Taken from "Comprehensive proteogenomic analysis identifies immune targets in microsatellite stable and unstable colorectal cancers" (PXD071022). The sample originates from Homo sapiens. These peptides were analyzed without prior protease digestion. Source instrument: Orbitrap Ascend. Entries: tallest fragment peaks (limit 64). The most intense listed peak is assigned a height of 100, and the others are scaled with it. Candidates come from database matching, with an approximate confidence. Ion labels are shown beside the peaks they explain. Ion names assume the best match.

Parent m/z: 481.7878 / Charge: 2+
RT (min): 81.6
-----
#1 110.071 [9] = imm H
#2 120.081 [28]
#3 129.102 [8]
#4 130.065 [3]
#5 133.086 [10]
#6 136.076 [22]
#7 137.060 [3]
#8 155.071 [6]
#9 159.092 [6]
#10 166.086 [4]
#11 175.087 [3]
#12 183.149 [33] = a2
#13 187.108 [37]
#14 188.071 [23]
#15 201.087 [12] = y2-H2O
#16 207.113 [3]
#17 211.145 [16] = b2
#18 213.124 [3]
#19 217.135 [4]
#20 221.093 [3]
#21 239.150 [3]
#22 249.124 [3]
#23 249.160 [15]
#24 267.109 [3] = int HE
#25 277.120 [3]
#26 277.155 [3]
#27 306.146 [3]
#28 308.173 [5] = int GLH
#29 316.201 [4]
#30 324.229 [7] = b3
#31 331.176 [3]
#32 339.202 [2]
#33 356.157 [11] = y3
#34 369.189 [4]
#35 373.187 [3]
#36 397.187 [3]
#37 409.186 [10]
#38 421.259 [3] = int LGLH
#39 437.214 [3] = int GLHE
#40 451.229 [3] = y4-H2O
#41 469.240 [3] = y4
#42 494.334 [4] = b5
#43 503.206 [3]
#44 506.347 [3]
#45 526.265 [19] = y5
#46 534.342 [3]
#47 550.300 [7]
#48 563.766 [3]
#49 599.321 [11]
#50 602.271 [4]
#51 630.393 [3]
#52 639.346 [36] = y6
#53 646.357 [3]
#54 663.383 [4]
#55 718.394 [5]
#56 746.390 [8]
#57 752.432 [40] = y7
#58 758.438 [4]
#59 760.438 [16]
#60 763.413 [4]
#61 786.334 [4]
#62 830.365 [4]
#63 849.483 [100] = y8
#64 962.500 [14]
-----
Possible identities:
1. LPLLGLHEA, secure, 99%
Elemental formula: C45H75N11O12 | Calculated monoisotopic mass: 961.5597 Da | Cleavages seen: 6 of 8 | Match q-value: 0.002 | Organism: Homo sapiens | Stretches of unproven order: H7-A9